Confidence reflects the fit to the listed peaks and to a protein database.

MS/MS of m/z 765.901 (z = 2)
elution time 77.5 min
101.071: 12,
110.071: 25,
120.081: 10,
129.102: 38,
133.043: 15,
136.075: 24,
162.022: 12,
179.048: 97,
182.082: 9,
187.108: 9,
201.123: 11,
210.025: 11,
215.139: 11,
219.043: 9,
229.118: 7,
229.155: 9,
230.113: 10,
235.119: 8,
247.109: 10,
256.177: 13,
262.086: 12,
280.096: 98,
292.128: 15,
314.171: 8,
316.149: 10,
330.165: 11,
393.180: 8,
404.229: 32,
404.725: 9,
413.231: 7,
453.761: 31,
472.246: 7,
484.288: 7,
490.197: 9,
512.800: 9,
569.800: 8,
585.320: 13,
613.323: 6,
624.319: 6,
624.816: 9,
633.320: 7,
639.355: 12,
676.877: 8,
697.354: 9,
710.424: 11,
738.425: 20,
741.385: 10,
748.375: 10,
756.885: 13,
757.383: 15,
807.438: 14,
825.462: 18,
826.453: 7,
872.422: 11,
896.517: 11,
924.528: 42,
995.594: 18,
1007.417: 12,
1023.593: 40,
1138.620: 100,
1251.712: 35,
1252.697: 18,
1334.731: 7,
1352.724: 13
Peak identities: y1 +C[+57.0215] 179.048; y2 +T 280.096; y3 +L 393.180; b2 +RV 256.177; b6 639.355; b7 +V 738.425; b8 +S 825.462; b8^2+ 413.231; b9 +V 924.528; b10 +V 1023.593; b11 +D 1138.620; b12 +L 1251.712; b13^2+ +T 676.877; y2-H2O 262.086; y4-H2O 490.197; b8-H2O^2+ 404.229; b9-H2O^2+ 453.761; b13-H2O 1334.731; a10 995.594; parent-NH3^2+ 757.383; int VS 187.108; int DL-CO 201.123; int LT 215.139; int DL 229.118; int VVD 314.171; int DLT 330.165; imm C(cam) 133.043
Assignment: RVPTANVSVVDLTC[+57.0215], near certain, 99%
Chemical formula: C64H111N19O22S
Theoretical neutral mass: 1529.7872 Da
Share of listed intensity explained: 62%
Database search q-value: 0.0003
Protein's organism: Homo sapiens
Measured neutral mass: 1529.787 Da
Peptide ends: one end was not made by the enzyme

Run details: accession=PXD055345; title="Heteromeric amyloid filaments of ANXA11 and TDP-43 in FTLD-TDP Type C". Biological source: Homo sapiens. Conditions of this sample: material: prefrontal cortex, sarkosyl-insoluble filament extract; clinical group: FTLD-TDP type C; extract: sarkosyl-insoluble, chymotrypsin digest; fraction: 1. Digestion: chymotrypsin. Fragmentation was carried out by HCD, with Q Exactive Plus as the instrument.